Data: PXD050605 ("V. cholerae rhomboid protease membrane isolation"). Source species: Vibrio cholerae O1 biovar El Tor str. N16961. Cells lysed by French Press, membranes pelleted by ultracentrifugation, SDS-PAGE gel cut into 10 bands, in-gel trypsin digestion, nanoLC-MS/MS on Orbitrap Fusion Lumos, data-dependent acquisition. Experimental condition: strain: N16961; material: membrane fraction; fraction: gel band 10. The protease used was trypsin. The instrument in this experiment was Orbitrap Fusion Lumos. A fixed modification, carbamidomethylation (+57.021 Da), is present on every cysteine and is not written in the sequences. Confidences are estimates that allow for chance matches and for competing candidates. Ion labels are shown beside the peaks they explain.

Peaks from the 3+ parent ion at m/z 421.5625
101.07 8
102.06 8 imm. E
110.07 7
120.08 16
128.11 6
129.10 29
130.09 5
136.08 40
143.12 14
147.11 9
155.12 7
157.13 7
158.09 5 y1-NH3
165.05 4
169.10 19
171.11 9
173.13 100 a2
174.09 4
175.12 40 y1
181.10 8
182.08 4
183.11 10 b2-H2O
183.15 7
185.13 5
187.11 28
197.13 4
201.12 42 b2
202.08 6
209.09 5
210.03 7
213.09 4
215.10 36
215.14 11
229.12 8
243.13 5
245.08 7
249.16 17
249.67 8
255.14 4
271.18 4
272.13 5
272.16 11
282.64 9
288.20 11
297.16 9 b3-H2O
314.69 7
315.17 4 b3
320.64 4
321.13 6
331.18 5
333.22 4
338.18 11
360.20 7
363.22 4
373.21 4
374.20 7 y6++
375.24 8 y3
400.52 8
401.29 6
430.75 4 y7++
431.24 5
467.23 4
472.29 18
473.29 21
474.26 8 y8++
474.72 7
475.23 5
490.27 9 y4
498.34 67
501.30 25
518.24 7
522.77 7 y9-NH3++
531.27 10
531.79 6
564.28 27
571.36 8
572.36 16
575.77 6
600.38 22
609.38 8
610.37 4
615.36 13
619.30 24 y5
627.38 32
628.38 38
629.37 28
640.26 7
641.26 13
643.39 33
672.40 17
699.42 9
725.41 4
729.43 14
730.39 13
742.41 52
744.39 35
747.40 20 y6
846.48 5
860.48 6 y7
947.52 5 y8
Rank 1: TVNSLKEDLSR selected as M+1 - strong, 90%
PTMs: none
Molecular formula: C52H92N16O20
Monoisotopic mass: 1260.6674 Da
Backbone bonds with an ion: 8 of 10
Neutral mass: 1261.666 Da (M+1 peak)
Residues whose order the peaks leave open: T1-V2, L9-S10